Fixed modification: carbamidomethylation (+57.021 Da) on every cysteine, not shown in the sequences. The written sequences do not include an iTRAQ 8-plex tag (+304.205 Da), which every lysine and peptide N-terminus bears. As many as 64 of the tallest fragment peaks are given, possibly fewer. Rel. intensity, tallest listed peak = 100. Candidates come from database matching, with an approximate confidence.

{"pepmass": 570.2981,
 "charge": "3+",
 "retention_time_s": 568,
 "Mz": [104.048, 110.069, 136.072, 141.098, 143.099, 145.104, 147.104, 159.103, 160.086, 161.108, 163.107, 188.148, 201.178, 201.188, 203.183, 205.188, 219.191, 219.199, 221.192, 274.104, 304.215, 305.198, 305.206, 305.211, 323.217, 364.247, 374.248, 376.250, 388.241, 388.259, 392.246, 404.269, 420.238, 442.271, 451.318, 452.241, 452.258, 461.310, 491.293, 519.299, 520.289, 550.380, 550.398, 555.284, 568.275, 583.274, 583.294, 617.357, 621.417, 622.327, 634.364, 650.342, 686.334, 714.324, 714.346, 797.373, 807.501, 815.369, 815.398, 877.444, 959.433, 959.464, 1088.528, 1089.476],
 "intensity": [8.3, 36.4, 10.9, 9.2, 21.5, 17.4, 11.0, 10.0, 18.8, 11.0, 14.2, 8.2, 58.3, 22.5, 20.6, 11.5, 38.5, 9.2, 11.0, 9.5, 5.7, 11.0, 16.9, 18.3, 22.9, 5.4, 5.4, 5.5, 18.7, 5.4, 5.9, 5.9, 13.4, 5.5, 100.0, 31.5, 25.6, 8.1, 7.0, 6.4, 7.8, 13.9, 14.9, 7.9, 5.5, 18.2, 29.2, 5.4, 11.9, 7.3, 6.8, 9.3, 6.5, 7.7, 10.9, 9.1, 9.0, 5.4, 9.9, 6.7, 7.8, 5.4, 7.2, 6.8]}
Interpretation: M(ox)MMTSGEAVK, probability 90%; alternatively MM(ox)MTSGEAVK, probability 5%
PTMs: oxidation on M1 | Mass error: -5.5 ppm | Share of listed intensity explained: 28% | Bonds covered: 9 of 9 | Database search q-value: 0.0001 | Measured neutral mass: 1707.872 Da | Order not fixed by the main ion series: none
Assignments (first sequence):
305.211 → cleaved tag
451.318 → y1
452.241 → b1
550.380 → y2
555.284 → a2
583.294 → b2
621.417 → y3
686.334 → a3
714.324 → b3
797.373 → b4-H2O
807.501 → y5
815.369 → b4
959.433 → b6

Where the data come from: Organism: Arachis hypogaea. Sample conditions: run type: fraction series; material: shell; extract: high-pH reversed-phase peptide fraction; itraq channels: mixed treatment conditions. Enzyme used for proteolysis: trypsin. Acquisition instrument: TripleTOF 5600.